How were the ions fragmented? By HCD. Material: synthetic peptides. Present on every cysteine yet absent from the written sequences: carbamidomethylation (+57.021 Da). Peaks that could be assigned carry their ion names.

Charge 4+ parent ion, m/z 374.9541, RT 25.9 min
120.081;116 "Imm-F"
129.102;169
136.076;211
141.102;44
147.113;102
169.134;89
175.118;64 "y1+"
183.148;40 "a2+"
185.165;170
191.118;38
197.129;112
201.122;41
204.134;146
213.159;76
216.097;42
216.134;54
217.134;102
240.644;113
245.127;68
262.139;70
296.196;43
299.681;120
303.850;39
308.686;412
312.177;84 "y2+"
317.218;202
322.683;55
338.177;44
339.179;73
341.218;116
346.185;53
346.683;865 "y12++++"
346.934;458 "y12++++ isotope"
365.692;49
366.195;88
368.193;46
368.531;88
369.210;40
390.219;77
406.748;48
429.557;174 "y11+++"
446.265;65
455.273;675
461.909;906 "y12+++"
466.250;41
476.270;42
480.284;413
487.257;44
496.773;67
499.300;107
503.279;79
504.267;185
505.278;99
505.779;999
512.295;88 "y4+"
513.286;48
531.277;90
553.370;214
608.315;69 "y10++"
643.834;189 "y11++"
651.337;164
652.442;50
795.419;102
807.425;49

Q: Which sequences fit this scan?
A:
  LPADRPSFTSIHR (prob. 0.98)